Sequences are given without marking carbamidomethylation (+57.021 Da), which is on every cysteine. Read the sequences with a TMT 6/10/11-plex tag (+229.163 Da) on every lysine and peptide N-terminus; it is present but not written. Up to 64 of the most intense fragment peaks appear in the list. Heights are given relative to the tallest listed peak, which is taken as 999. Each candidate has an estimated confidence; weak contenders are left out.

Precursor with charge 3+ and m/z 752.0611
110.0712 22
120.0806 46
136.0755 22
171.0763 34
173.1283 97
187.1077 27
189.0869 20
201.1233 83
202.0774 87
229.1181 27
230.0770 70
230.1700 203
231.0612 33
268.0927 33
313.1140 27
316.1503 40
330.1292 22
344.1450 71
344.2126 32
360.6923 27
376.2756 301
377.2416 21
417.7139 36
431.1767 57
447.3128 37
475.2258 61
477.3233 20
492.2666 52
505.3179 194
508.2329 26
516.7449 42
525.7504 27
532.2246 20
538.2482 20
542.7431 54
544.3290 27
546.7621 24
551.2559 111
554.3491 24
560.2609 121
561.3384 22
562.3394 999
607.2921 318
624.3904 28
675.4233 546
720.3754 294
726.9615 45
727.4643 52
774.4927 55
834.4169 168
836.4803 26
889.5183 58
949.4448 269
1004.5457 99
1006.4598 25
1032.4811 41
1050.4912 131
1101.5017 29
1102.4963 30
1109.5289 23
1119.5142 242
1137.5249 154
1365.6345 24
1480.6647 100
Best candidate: FDDINDTSIDDVIGEK
Match confidence: 90%
Mods: only the fixed ones
Molecular formula: C92[13C]8H158N20[15N]2O36
Calculated monoisotopic mass: 2253.1418 Da
Intensity explained: 81%
Cleavages seen: 15 of 15
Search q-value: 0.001
From protein: Peptide chain release factor 3 (prfC, A0A411DLG4)
Location: 205-220
Neutral mass: 2253.161 Da
Order not fixed by the main ion series: none
Peaks accounted for: 376.2756 y1, 505.3179 y2, 562.3394 y3, 675.4233 y4, 774.4927 y5, 889.5183 y6, 1004.5457 y7, 377.2416 b1, 492.2666 b2, 607.2921 b3, 720.3754 b4, 834.4169 b5, 949.4448 b6, 1050.4912 b7, 1137.5249 b8, 1365.6345 b10, 1480.6647 b11, 544.3290 y3-18, 1032.4811 b7-18, 1119.5142 b8-18, 1109.5289 a8, 171.0763 TS-18 internal, 173.1283 SI-28 internal, 189.0869 TS internal, 201.1233 SI internal, 229.1181 DI internal, 230.0770 ND internal, 231.0612 DD internal, 316.1503 SID internal, 330.1292 DDV internal, 344.1450 DDI internal, 431.1767 SIDD internal, 120.0806 Imm-F, 230.1700 tag ion

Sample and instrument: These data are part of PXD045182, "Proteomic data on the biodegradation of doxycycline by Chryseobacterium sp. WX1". Organism: Chryseobacterium sp. P567. Conditions of this sample: strain: WX1; material: cells; time: 24 h; medium: doxycycline degradation medium. The protein sample was treated with trypsin for digestion. Fragmentation by HCD; spectra measured on Orbitrap Exploris 480.